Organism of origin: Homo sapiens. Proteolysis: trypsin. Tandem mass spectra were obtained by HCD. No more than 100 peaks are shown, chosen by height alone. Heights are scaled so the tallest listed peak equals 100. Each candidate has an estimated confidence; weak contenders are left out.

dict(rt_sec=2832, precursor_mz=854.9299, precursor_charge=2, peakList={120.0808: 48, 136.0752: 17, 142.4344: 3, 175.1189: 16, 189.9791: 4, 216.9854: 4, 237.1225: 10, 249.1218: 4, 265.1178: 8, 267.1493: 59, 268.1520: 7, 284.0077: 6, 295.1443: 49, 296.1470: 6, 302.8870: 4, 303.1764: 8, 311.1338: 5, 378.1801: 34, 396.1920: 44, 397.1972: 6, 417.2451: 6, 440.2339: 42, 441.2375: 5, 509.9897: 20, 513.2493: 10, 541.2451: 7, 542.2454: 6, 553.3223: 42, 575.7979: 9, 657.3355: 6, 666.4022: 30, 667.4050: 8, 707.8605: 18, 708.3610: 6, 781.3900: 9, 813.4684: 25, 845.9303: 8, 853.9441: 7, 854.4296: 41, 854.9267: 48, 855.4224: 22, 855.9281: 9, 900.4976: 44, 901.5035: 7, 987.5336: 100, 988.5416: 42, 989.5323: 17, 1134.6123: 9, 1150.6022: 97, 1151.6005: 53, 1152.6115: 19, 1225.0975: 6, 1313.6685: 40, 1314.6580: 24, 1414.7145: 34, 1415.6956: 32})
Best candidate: FFTYYSSFIIHQR - confident, 99%
Modified residues: none | Molecular formula: C84H113N19O20 | Calculated mass: 1707.8409 Da | Precursor error: +2.5 ppm | Cleavages seen: 12 of 12 | Protein: Zinc finger protein 211 (ZNF211, Q13398) | Precursor neutral mass: 1707.845 Da
Fragment assignments: imm(F) at 120.0808 | imm(Y) at 136.0752 | y1 at 175.1189 | internal-TY-CO at 237.1225 | internal-FT at 249.1218 | internal-TY at 265.1178 | a2 at 267.1493 | a2 isotope at 268.1520 | b2 at 295.1443 | b2 isotope at 296.1470 | y2 at 303.1764 | b3-H2O at 378.1801 | b3 at 396.1920 | b3 isotope at 397.1972 | y3 at 440.2339 | y3 isotope at 441.2375 | b4-H2O at 541.2451 | y4 at 553.3223 | y9++ at 575.7979 | y10++ at 657.3355 | y5 at 666.4022 | y5 isotope at 667.4050 | y11++ at 707.8605 | y11++ isotope at 708.3610 | y12++ at 781.3900 | y6 at 813.4684 | precursor-H2O++ at 845.9303 | precursor++ at 854.9267 | precursor++ isotope at 855.4224 | precursor++ 2nd isotope at 855.9281 | y7 at 900.4976 | y7 isotope at 901.5035 | y8 at 987.5336 | y8 isotope at 988.5416 | y9 at 1150.6022 | y9 isotope at 1151.6005 | y9 2nd isotope at 1152.6115 | y10 at 1313.6685 | y11 at 1414.7145